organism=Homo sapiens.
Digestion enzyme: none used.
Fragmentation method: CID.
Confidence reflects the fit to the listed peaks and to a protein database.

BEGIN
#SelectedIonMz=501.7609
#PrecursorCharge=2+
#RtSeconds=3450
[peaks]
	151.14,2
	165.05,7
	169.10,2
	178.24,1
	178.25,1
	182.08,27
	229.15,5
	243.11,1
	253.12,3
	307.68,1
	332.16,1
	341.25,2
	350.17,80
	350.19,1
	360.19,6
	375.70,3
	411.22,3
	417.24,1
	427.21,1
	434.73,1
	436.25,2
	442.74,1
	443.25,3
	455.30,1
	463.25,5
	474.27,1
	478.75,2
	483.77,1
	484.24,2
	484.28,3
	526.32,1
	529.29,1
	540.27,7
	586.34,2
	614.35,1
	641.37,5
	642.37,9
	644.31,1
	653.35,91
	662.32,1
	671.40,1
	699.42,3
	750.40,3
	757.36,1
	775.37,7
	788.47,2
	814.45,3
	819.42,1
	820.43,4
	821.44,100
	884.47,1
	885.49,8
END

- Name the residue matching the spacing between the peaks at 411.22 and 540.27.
  Observed difference: 129.05. Matching residue: glutamate (E). Residue mass: 129.04.

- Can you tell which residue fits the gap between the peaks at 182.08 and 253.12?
  The difference is 71.04, which corresponds to alanine (A), residue mass 71.04.

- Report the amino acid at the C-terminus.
  Tyrosine, Y.

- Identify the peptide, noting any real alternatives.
  IPAEEIPAY (secure, 99%)

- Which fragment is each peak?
  182.08: y1
253.12: y2
350.17: y3
463.25: y4
411.22: b4
540.27: b5
653.35: b6
750.40: b7
821.44: b8
332.16: y3-H2O
169.10: internal-PA

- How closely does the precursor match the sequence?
  The calculated m/z comes out at 501.7608, for an error of +0.3 ppm.